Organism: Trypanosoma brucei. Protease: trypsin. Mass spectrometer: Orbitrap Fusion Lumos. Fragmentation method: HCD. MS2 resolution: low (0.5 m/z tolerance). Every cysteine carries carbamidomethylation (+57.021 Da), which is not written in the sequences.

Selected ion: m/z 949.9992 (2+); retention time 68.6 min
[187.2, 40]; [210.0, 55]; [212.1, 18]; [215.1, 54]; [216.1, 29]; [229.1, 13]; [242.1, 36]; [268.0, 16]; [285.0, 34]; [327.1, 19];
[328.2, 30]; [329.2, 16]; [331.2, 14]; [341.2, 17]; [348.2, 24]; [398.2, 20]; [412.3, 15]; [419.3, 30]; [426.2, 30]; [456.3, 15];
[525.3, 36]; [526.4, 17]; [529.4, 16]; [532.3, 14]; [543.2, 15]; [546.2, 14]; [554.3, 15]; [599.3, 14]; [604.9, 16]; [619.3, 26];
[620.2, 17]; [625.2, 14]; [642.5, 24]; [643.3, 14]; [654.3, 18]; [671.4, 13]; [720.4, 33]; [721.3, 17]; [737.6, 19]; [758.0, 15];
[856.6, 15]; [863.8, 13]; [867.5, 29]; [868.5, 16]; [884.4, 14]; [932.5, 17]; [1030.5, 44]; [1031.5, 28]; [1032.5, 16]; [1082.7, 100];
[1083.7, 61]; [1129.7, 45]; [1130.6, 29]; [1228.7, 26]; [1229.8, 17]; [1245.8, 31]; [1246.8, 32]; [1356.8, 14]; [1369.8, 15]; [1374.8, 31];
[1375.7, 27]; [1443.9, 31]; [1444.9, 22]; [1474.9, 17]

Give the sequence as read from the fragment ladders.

Converting the precursor at m/z 949.9992 (2+) to neutral mass gives 1897.984 Da.

Reading from the C-terminal end, the y series starts at water plus a proton (19.018):
y ion 348.2: +329.2 = a stretch that the mass alone does not identify
y ion 419.3: +71.1 = A
y ion 532.3: +113.0 = L/I
y ion 619.3: +87.0 = S
y ion 720.4: +101.1 = T
y ion 867.5: +147.1 = F
y ion 1030.5: +163.0 = Y
y ion 1129.7: +99.2 = V
y ion 1228.7: +99.0 = V
y ion 1356.8: +128.1 = K/Q
y ion 1443.9: +87.1 = S
Mass difference, last y ion to MH+: 455.1 = a stretch that the mass alone does not identify

b ladder from the N-terminus, baseline proton = 1.007:
b2 215.1: +214.1 = possibly D + V, or L/I + T
b3 328.2: +113.1 = L/I
b4 456.3: +128.1 = K/Q
b5 543.2: +86.9 = S
b6 671.4: +128.2 = K/Q

Result: [214.1 Da]L(K/Q)S(K/Q)VVYFTSLA[329.2 Da], incomplete where a mass is shown. L stands for leucine or isoleucine, which have the same mass.

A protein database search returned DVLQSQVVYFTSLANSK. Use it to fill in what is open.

214.1 Da is DV, whose residues add up to 214.095.
329.2 Da is NSK, whose residues add up to 329.170.
The whole peptide comes to 1897.979 Da, against 1897.984 measured.

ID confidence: 0.99
Marked peaks:
  215.1 b2
  1129.7 y10
  1030.5 y9
  187.2 a2
  525.3 b5-H2O
  720.4 y7
  1443.9 y13
  419.3 y4
  328.2 b3
  1130.6 y10 isotope
  867.5 y8
  1031.5 y9 isotope
  619.3 y6
  1228.7 y11
  348.2 y3
  1444.9 y13 isotope
  654.3 b6-NH3
  1229.8 y11 isotope
  721.3 y7 isotope
  868.5 y8 isotope
  456.3 b4
  543.2 b5
  532.3 y5
  1356.8 y12
  331.2 y3-NH3
  671.4 b6